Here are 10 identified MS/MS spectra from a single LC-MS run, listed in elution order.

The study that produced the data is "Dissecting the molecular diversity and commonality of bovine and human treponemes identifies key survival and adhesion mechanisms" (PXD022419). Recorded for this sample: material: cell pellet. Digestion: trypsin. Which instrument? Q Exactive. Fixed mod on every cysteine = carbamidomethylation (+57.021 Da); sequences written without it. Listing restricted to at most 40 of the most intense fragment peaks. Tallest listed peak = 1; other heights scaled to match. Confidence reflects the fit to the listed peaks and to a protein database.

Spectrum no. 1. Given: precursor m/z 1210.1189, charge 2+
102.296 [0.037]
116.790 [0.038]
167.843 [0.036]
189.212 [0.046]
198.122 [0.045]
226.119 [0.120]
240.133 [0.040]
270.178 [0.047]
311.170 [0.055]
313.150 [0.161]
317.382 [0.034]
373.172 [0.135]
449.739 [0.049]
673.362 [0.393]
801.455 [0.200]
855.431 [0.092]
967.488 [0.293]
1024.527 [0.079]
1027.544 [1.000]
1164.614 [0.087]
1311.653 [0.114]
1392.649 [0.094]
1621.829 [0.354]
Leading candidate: GSLDLPQSPNVFHPEKPSAVGSR
Confidence: 90%
Assigned peaks: {"y7": 673.362, "y8": 801.455, "y10": 1027.544, "y11": 1164.614, "y15": 1621.829, "y18(2+)": 967.488, "b4": 373.172, "b3-H2O": 240.133, "internal PQ-CO": 198.122, "internal PQ": 226.119, "internal PNV": 311.170, "internal PQS": 313.150}

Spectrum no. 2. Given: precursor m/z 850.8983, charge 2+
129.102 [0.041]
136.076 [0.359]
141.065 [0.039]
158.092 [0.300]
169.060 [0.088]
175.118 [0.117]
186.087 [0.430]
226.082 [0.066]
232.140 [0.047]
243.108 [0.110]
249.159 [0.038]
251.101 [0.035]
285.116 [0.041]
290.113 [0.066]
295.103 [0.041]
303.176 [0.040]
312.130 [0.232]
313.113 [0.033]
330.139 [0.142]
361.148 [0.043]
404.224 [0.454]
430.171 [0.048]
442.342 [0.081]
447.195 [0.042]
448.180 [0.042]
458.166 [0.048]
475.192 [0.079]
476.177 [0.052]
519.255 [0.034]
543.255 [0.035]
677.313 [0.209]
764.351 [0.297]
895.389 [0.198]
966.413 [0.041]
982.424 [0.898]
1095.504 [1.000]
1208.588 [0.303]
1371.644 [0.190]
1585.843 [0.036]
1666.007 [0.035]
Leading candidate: NAGSYILSMSGTDTAGR
Confidence: 99%
Assigned peaks: {"y1": 175.118, "y2": 232.140, "y3": 303.176, "y4": 404.224, "y5": 519.255, "y7": 677.313, "y8": 764.351, "y9": 895.389, "y10": 982.424, "y11": 1095.504, "y12": 1208.588, "y13": 1371.644, "b2": 186.087, "b3": 243.108, "b4": 330.139, "b2-NH3": 169.060, "b3-NH3": 226.082, "b4-H2O": 312.130, "b4-NH3": 313.113, "b5-H2O": 475.192, "b5-NH3": 476.177, "a2": 158.092, "internal SY": 251.101, "Y immonium": 136.076}

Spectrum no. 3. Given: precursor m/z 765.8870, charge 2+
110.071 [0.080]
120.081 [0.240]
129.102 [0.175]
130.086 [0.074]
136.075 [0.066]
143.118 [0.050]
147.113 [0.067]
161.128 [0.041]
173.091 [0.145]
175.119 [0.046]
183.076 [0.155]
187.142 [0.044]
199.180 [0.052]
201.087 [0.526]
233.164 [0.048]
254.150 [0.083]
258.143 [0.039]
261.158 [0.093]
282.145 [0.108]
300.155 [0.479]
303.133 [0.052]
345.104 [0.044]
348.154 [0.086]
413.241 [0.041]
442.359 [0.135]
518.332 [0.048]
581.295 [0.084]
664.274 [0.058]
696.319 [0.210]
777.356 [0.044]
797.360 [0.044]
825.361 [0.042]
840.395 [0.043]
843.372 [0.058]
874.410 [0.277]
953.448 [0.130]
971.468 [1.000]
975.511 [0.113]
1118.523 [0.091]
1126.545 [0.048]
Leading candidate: EAVLFPPLSADDEK
Confidence: 99%
Assigned peaks: {"y1": 147.113, "y6": 664.274, "y7": 777.356, "y8": 874.410, "y9": 971.468, "y10": 1118.523, "b2": 201.087, "b3": 300.155, "b4": 413.241, "y1-H2O": 129.102, "y1-NH3": 130.086, "y2-H2O": 258.143, "y9-H2O": 953.448, "b2-H2O": 183.076, "b3-H2O": 282.145, "a2": 173.091, "internal LF-CO": 233.164, "internal LF": 261.158, "internal PPLSAD": 581.295, "F immonium": 120.081}

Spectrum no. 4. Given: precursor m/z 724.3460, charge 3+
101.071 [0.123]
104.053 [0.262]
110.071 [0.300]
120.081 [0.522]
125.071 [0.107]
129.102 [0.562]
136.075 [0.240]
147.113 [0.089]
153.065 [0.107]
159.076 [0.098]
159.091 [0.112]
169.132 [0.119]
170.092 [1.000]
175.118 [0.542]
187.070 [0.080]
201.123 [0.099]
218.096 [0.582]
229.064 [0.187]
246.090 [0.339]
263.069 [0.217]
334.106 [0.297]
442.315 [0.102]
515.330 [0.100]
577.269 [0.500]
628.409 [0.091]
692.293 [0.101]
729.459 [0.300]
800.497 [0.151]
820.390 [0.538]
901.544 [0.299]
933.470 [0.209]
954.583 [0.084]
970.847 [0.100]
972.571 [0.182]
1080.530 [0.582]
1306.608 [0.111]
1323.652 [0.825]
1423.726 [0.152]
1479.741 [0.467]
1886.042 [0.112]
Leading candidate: NMADM(ox)LGVGSVFIKDESWR
Confidence: 90%
Assigned peaks: {"y1": 175.118, "y4": 577.269, "y5": 692.293, "y6": 820.390, "y7": 933.470, "y8": 1080.530, "y11": 1323.652, "b2": 246.090, "b14": 1479.741, "b2-NH3": 229.064, "a2": 218.096, "internal AD-CO": 159.076, "internal AD": 187.070, "internal DM(ox)": 263.069, "internal ADM(ox)": 334.106, "M immonium": 104.053, "F immonium": 120.081, "W immonium": 159.091}

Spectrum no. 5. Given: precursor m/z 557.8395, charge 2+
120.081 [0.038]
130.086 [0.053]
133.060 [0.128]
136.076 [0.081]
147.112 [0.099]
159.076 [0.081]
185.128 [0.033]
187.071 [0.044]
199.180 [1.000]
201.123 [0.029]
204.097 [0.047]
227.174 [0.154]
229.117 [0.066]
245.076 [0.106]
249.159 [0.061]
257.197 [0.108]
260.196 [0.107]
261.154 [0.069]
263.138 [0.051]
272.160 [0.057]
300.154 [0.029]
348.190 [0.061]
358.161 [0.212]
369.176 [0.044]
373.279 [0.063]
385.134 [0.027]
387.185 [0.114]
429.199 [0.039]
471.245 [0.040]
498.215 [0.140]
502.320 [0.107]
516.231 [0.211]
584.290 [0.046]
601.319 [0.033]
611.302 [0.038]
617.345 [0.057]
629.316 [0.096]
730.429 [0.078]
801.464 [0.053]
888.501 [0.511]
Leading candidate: LISALDELLK
Confidence: 99%
Assigned peaks: {"y1": 147.112, "y2": 260.196, "y3": 373.279, "y4": 502.320, "y5": 617.345, "y6": 730.429, "y7": 801.464, "y8": 888.501, "b2": 227.174, "y1-NH3": 130.086, "a2": 199.180, "internal SA": 159.076, "internal AL": 185.128, "internal IS": 201.123, "internal LD": 229.117, "internal DE": 245.076, "internal ISA": 272.160, "internal ALD": 300.154, "internal LDE": 358.161, "internal SALD": 387.185, "internal LDEL": 471.245}

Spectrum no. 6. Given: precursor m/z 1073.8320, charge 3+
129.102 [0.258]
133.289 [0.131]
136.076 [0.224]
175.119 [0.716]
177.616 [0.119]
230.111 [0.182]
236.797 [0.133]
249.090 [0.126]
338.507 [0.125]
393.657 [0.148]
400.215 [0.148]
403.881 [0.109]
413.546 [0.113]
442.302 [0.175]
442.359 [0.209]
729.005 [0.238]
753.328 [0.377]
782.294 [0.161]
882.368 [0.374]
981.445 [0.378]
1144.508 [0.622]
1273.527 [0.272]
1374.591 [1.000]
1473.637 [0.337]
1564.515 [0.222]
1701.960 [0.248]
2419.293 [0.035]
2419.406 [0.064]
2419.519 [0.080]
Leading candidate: VGKDGVIDVGEAQTM(ox)ETVTEYVEGMQFDR
Confidence: 90%
Assigned peaks: {"y1": 175.119, "y6": 753.328, "y7": 882.368, "y8": 981.445, "y9": 1144.508, "y10": 1273.527, "y11": 1374.591, "y12": 1473.637, "b4": 400.215, "a2": 129.102, "internal QT": 230.111, "internal TM(ox)": 249.090, "Y immonium": 136.076}

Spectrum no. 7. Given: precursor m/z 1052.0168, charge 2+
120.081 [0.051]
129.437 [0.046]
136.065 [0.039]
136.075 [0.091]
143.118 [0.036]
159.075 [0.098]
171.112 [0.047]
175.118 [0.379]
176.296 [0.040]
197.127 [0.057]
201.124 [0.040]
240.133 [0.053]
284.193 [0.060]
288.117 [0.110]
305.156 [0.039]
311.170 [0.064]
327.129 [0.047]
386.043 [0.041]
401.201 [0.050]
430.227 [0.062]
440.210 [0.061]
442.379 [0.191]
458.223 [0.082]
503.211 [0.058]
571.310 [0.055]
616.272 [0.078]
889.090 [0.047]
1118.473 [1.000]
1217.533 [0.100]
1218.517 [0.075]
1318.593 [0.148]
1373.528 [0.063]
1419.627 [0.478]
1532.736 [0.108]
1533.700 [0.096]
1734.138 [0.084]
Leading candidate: IGISAEITTVPFEEYYDR
Confidence: 99%
Assigned peaks: {"y1": 175.118, "y4": 616.272, "y8": 1118.473, "y9": 1217.533, "y10": 1318.593, "y11": 1419.627, "y12": 1532.736, "b2": 171.112, "b3": 284.193, "b6": 571.310, "a2": 143.118, "internal SA": 159.075, "internal VP": 197.127, "internal IS": 201.124, "internal SAE": 288.117, "internal ISAE": 401.201, "internal PFEE": 503.211, "F immonium": 120.081, "Y immonium": 136.075}

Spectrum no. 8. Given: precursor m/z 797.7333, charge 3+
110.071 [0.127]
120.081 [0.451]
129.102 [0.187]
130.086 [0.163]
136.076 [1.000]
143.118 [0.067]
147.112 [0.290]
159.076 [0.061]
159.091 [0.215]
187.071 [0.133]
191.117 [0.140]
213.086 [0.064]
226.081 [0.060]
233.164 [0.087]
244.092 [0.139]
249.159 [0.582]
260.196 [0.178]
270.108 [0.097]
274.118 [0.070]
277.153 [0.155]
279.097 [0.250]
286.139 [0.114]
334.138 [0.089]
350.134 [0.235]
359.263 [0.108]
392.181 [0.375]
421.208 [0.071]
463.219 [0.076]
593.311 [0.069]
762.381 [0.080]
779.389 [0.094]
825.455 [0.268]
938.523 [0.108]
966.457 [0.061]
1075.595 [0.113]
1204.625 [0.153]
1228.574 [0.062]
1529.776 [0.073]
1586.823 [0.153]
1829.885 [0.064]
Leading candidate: IYDAVNEGPDIEHIGFFDVLK
Confidence: 99%
Assigned peaks: {"y1": 147.112, "y2": 260.196, "y3": 359.263, "y7": 825.455, "y8": 938.523, "y9": 1075.595, "y10": 1204.625, "y13": 1529.776, "y14": 1586.823, "y16": 1829.885, "b2": 277.153, "b3": 392.181, "b4": 463.219, "y1-H2O": 129.102, "y1-NH3": 130.086, "a2": 249.159, "internal DA-CO": 159.076, "internal DA": 187.071, "internal PD": 213.086, "internal NE-H2O": 226.081, "internal NE": 244.092, "internal GPD": 270.108, "internal YD": 279.097, "internal DAV": 286.139, "internal YDA": 350.134, "H immonium": 110.071, "F immonium": 120.081, "Y immonium": 136.076}

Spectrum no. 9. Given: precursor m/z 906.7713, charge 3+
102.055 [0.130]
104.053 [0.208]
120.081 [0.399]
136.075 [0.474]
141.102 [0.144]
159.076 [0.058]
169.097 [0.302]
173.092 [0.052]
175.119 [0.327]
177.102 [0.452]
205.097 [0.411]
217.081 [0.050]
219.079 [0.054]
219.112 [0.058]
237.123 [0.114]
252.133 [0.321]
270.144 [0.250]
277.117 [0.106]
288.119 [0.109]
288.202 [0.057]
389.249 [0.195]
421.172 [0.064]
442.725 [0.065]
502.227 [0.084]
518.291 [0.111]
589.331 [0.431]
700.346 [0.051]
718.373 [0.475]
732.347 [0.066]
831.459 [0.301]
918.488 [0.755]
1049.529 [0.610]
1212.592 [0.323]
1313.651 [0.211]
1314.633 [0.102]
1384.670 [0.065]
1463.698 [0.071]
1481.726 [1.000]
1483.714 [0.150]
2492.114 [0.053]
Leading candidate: GFESVSAEISMVPATYMSLEAETIR
Confidence: 99%
Assigned peaks: {"y1": 175.119, "y2": 288.202, "y3": 389.249, "y4": 518.291, "y5": 589.331, "y6": 718.373, "y7": 831.459, "y8": 918.488, "y9": 1049.529, "y10": 1212.592, "y11": 1313.651, "y12": 1384.670, "y13": 1481.726, "b2": 205.097, "b4": 421.172, "b5-H2O": 502.227, "a2": 177.102, "internal PA-CO": 141.102, "internal SA": 159.076, "internal PA": 169.097, "internal AT": 173.092, "internal ES": 217.081, "internal SM": 219.079, "internal PAT-H2O": 252.133, "internal PAT": 270.144, "internal FE": 277.117, "internal SAE": 288.119, "E immonium": 102.055, "M immonium": 104.053, "F immonium": 120.081, "Y immonium": 136.075}

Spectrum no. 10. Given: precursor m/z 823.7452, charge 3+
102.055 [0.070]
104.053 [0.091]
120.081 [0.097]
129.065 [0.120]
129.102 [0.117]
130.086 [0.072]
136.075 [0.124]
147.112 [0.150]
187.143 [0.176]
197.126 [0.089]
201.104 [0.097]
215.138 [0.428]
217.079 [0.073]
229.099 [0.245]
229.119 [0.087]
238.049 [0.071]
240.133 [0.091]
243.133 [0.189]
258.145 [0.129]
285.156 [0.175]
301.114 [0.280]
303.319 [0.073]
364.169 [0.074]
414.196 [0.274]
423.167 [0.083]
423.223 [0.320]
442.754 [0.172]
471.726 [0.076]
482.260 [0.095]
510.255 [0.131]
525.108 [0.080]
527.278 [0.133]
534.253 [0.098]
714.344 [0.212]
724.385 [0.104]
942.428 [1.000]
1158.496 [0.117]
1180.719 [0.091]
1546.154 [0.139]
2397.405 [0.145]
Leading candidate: IEGNILTLLDGATDTPMYQFEK
Confidence: 90%
Assigned peaks: {"y1": 147.112, "y3": 423.223, "y5": 714.344, "y7": 942.428, "y7(2+)": 471.726, "y9": 1158.496, "b2": 243.133, "b4": 414.196, "b5": 527.278, "y1-H2O": 129.102, "y1-NH3": 130.086, "y2-H2O": 258.145, "y4-NH3": 534.253, "b5-NH3": 510.255, "b7-NH3": 724.385, "a2": 215.138, "internal GA": 129.065, "internal PM-CO": 201.104, "internal TD": 217.079, "internal PM": 229.099, "internal LD": 229.119, "internal GNI": 285.156, "internal EGN": 301.114, "internal MYQ": 423.167, "E immonium": 102.055, "M immonium": 104.053, "F immonium": 120.081, "Y immonium": 136.075}